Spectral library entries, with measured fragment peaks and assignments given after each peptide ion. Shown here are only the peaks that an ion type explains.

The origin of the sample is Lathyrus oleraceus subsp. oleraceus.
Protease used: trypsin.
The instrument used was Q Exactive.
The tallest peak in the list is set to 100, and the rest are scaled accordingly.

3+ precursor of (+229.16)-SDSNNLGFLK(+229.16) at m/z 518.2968
-----
120.081: 62.8 "Imm-F"
177.102: 6.6 "internal GF-CO"
205.097: 2.8 "internal GF"
230.170: 63.4 "whole tag"
289.208: 1.9 "a1"
317.202: 9.8 "b1"
359.248: 2.8 "y1-NH3"
376.275: 100.0 "y1"
414.219: 2.1 "b2-H2O"
432.229: 50.8 "b2"
489.360: 56.3 "y2"
491.266: 6.5 "a3"
501.251: 8.4 "b3-H2O"
605.309: 26.4 "a4"
615.292: 7.4 "b4-H2O"
633.304: 72.9 "b4"
636.427: 19.9 "y3"
693.450: 60.9 "y4"
719.352: 37.6 "a5"
730.321: 10.8 "b5-NH3"
747.347: 88.8 "b5"
832.436: 5.0 "a6"
860.434: 4.7 "b6"
900.428: 4.0 "b7-NH3"
917.450: 12.3 "b7"
-----
How sure: almost certain

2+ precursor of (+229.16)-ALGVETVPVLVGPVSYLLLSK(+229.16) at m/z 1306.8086
-----
155.082: 6.2 "internal GP"
169.134: 31.8 "internal VP-CO"
197.129: 25.0 "internal VP"
201.123: 3.9 "internal TV"
230.170: 84.7 "whole tag"
251.102: 5.3 "internal SY"
254.150: 5.1 "internal VGP"
273.213: 22.4 "a1"
301.207: 45.7 "b1"
310.213: 23.3 "internal PVL"
341.181: 4.7 "internal GPVS"
364.186: 8.0 "internal SYL"
367.235: 7.6 "internal LVGP"
376.276: 19.3 "y1"
386.296: 8.5 "a2"
409.281: 6.1 "internal VPVL"
414.291: 39.7 "b2"
463.307: 25.0 "y2"
471.313: 77.1 "b3"
542.388: 26.2 "a4"
570.381: 46.5 "b4"
576.391: 24.4 "y3"
671.431: 12.7 "a5"
689.475: 8.5 "y4"
699.424: 71.3 "b5"
772.480: 18.9 "a6"
782.459: 28.6 "b6-H2O"
800.471: 100.0 "b6"
871.544: 20.8 "a7"
881.526: 28.0 "b7-H2O"
899.539: 60.2 "b7"
1095.664: 10.2 "b9"
-----
How sure: almost certain